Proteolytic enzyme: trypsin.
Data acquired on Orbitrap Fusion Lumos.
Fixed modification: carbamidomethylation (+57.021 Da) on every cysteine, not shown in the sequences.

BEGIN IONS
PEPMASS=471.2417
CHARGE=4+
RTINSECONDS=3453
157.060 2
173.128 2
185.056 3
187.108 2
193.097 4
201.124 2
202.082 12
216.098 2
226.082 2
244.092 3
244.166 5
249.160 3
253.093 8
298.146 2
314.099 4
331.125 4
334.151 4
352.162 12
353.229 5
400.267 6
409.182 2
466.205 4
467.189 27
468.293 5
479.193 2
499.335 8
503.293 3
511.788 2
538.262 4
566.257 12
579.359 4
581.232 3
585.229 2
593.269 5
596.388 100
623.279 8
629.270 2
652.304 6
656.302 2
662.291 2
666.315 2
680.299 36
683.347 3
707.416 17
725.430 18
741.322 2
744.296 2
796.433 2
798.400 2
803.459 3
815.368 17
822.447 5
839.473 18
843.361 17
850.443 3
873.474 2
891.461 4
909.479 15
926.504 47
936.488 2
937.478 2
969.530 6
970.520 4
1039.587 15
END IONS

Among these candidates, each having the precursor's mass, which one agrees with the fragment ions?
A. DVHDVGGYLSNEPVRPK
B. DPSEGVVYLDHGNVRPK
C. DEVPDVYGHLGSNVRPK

Candidate A, DVHDVGGYLSNEPVRPK. Matched b and y ions stand at 14 for A, 3 for B and 3 for C.

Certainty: firm, 99%
Peak identities:
244.166: y(2)
400.267: y(3)
499.335: y(4)
596.388: y(5)
725.430: y(6)
839.473: y(7)
926.504: y(8)
1039.587: y(9)
352.162: b(3)
467.189: b(4)
566.257: b(5)
623.279: b(6)
680.299: b(7)
843.361: b(8)
579.359: y(5)-17
707.416: y(6)-18
822.447: y(7)-17
909.479: y(8)-17
511.788: y(9)-17^2+
334.151: b(3)-18
662.291: b(7)-18
187.108: a(2)
538.262: a(5)
652.304: a(7)
815.368: a(8)
173.128: internal-LS-28
201.124: internal-LS
202.082: internal-SN
216.098: internal-NE-28
226.082: internal-NE-18
244.092: internal-NE
253.093: internal-HD
331.125: internal-SNE
353.229: internal-PVR
409.182: internal-HDVG